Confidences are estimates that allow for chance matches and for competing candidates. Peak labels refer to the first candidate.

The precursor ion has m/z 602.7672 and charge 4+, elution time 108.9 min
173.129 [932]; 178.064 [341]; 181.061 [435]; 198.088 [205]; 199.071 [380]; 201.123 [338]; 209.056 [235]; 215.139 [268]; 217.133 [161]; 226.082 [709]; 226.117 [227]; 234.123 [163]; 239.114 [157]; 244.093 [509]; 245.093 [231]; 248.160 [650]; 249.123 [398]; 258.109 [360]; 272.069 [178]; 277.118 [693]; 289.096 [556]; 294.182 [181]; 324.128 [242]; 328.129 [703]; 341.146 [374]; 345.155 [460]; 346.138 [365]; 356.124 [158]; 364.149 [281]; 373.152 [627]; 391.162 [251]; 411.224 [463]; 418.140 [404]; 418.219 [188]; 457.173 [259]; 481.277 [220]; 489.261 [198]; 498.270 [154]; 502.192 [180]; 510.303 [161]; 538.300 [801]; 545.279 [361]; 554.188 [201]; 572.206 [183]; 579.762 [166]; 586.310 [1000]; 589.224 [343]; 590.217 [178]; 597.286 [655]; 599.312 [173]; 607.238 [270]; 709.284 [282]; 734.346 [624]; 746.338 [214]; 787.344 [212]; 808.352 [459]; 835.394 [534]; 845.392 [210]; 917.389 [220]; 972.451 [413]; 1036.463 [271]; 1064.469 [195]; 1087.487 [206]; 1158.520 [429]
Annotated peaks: 248.160: y2 +TK, 411.224: y3 +Y, 597.286: y5 +GE, 734.346: y6 +H, 835.394: y7 +T, 972.451: y8 +H, 1087.487: y9 +D, 1158.520: y10 +A, 579.762: y10 2+, 244.093: b2 +EN, 391.162: b3 +F, 607.238: b5 +ES, 226.082: b2-H2O, 373.152: b3-H2O, 502.192: b4-H2O, 589.224: b5-H2O, 324.128: int. ADH, 346.138: int. FES-H2O, 364.149: int. FES, 418.140: int. C(+57.02)QE
Hits:
1) ENFESLC(+57.02)QEIADHTHGEYTK (99%)
Modifications: carbamidomethylation on C7; Chemical formula: C102H150N28O38S; Monoisotopic mass: 2407.0387 Da; Mass error: +0.4 ppm; Share of listed intensity explained: 37%; Residues whose order the peaks leave open: E1-N2, E4-S5, L6-I10, G16-E17, T19-K20

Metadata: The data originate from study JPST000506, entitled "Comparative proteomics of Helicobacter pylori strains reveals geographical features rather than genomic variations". Recorded for this sample: organism: Helicobacter pylori. The sample was digested using trypsin.